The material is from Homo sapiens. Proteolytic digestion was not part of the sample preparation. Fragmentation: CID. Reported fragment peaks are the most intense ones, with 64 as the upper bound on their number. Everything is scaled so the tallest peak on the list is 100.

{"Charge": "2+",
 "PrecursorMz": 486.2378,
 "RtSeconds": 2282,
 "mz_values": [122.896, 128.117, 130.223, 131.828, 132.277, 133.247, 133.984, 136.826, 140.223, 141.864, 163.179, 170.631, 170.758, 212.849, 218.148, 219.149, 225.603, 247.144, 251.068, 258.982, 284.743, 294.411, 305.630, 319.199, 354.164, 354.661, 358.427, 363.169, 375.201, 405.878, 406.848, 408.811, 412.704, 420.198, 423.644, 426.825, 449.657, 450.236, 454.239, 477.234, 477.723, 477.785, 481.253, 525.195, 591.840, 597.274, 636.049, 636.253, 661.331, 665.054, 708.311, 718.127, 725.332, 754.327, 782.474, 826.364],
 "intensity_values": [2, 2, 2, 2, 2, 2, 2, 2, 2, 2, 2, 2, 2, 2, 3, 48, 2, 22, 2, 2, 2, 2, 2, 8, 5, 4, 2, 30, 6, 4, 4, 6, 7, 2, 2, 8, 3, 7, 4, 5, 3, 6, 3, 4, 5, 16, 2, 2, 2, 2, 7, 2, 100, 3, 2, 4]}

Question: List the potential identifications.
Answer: FVQM[Oxidation]MTAK 95%

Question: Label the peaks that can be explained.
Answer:
mz,ion
218.148,y2+
219.149,a2+
247.144,b2+
319.199,y3+
354.164,y6-H2O++
354.661,y6-NH3++
363.169,y6++
375.201,b3+
412.704,y7++
450.236,y4+
454.239,prec-CH4SO++
477.234,prec-H2O++
477.723,prec-NH3++
597.274,y5+
636.253,b5-NH3+
661.331,y6-CH4SO+
708.311,y6-NH3+
725.332,y6+
754.327,b6+

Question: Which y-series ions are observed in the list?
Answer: y2, y3, y4, y5, y6 and y7.

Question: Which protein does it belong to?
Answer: Calmodulin-1 (CALM1, P0DP23), residues 142 to 149.

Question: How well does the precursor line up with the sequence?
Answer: Theoretical m/z 486.2381; mass error -0.6 ppm.

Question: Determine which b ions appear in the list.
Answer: b2, b3 and b6.